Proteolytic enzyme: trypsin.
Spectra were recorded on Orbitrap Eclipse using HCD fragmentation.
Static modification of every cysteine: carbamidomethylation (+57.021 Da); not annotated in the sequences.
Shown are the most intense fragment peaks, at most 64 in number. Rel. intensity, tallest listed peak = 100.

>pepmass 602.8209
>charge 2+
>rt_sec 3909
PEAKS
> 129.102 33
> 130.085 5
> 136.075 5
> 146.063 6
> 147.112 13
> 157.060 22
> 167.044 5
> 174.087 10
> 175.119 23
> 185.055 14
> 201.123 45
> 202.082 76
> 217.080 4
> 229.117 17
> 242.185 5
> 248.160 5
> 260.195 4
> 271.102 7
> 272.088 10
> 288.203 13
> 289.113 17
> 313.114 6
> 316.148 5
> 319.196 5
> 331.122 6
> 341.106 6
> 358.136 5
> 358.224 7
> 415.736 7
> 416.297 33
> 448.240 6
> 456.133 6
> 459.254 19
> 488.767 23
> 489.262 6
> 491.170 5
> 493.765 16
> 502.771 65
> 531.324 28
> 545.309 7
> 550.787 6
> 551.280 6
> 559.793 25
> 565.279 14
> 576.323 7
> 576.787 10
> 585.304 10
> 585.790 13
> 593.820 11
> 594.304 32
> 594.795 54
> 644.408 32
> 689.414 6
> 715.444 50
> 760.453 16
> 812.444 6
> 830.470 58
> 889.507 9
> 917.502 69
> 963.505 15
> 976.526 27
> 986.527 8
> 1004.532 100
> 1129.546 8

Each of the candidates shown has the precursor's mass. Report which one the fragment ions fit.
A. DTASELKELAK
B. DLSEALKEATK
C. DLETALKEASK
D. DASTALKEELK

Best fit: B
b and y ion matches: 3 for A, 11 for B, 5 for C and 3 for D.

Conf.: 0.99
Identified fragments: y1 147.112; y2 248.160; y3 319.196; y4 448.240; y6 689.414; y7 760.453; y9 976.526; y9++ 488.767; y10++ 545.309; b2 229.117; b3 316.148; y1-H2O 129.102; y1-NH3 130.085; a2 201.123; precursor-H2O++ 593.820; precursor-NH3++ 594.304